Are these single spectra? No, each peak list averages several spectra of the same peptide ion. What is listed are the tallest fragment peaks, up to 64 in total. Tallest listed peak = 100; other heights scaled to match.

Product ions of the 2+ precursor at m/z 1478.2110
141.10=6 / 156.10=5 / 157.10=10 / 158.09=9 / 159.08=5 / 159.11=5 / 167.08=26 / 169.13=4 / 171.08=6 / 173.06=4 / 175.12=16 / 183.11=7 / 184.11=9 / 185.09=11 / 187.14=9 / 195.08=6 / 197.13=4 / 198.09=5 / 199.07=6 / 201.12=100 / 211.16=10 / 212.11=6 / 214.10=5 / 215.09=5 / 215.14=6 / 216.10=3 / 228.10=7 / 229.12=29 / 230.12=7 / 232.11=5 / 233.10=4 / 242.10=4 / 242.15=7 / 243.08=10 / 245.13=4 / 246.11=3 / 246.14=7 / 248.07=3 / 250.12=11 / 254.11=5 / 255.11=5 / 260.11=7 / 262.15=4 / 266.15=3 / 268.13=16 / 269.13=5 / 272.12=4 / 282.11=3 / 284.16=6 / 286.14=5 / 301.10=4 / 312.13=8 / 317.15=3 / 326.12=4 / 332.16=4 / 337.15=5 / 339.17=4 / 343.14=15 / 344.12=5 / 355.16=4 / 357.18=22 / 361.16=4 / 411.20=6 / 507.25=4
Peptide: DIQMTQSPSTLSASVGDRVTITC[+57.0215]SASSR (prob. 60%)
Fragment assignments:
175.12 y1
262.15 y2
507.25 y5
229.12 b2
357.18 b3
158.09 y1-17
245.13 y2-17
332.16 y3-17
339.17 b3-18
201.12 a2
228.10 internal SAS-18
246.11 internal SAS
254.11 internal SPS-18
268.13 internal PST-18
272.12 internal SPS
286.14 internal PST
317.15 internal TQS
343.14 internal QMT-18
361.16 internal QMT
269.13 internal PST-18 13C

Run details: The experiment used HCD for fragmentation.